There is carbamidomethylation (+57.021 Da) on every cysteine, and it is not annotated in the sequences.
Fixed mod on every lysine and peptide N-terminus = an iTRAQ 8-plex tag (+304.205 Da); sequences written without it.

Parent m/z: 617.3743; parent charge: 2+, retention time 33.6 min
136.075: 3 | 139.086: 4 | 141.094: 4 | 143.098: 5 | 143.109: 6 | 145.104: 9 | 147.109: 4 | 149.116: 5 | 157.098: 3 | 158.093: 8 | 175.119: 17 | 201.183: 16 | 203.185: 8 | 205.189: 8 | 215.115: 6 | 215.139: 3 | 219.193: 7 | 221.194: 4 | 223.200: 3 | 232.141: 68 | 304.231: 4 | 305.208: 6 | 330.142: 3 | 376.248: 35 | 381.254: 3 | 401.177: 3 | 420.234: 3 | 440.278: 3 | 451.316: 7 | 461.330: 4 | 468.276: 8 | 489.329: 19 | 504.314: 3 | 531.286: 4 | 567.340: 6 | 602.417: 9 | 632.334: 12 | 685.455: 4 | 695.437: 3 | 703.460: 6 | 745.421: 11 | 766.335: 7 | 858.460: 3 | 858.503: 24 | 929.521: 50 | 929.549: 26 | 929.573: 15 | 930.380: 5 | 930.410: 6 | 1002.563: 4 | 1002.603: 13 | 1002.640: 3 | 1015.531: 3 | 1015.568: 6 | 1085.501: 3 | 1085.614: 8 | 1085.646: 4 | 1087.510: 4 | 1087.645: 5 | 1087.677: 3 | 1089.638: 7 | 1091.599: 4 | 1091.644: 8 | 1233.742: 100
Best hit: ALLTLADGR (prob. 99%)
Monoisotopic mass: 1232.7395 Da; Precursor mass error: -4.4 ppm; Explained intensity: 52%; Bond coverage: 6 of 8; Protein: Annexin (ANXA3, A0ABI7Z9A7); Position in protein: 301-309; Organism: Felis catus
Peaks accounted for:
136.075: 3 <unknown> | 139.086: 4 <unknown> | 141.094: 4 <unknown> | 143.098: 5 <unknown> | 143.109: 6 <unknown> | 145.104: 9 <unknown> | 147.109: 4 <unknown> | 149.116: 5 <unknown> | 157.098: 3 <unknown> | 158.093: 8 <y1-NH3> | 175.119: 17 <y1> | 201.183: 16 <unknown> | 203.185: 8 <unknown> | 205.189: 8 <unknown> | 215.115: 6 <y2-NH3> | 215.139: 3 <unknown> | 219.193: 7 <unknown> | 221.194: 4 <unknown> | 223.200: 3 <unknown> | 232.141: 68 <y2> | 304.231: 4 <unknown> | 305.208: 6 <unknown> | 330.142: 3 <y3-NH3> | 376.248: 35 <b1> | 381.254: 3 <unknown> | 401.177: 3 <y4-NH3> | 420.234: 3 <unknown> | 440.278: 3 <unknown> | 451.316: 7 <unknown> | 461.330: 4 <a2> | 468.276: 8 <unknown> | 489.329: 19 <b2> | 504.314: 3 <unknown> | 531.286: 4 <y5> | 567.340: 6 <unknown> | 602.417: 9 <b3> | 632.334: 12 <y6> | 685.455: 4 <b4-H2O> | 695.437: 3 <unknown> | 703.460: 6 <b4> | 745.421: 11 <y7> | 766.335: 7 <unknown> | 858.460: 3 <unknown> | 858.503: 24 <y8> | 929.521: 50 <unknown> | 929.549: 26 <unknown> | 929.573: 15 <unknown> | 930.380: 5 <unknown> | 930.410: 6 <unknown> | 1002.563: 4 <unknown> | 1002.603: 13 <b7> | 1002.640: 3 <unknown> | 1015.531: 3 <unknown> | 1015.568: 6 <unknown> | 1085.501: 3 <unknown> | 1085.614: 8 <unknown> | 1085.646: 4 <unknown> | 1087.510: 4 <unknown> | 1087.645: 5 <unknown> | 1087.677: 3 <unknown> | 1089.638: 7 <unknown> | 1091.599: 4 <unknown> | 1091.644: 8 <unknown> | 1233.742: 100 <prec>

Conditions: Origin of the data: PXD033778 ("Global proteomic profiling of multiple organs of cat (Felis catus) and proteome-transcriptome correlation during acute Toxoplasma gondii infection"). Species sampled: Felis catus. Conditions of this sample: time: 7 days post-infection. Enzyme: trypsin. Instrument | TripleTOF 5600.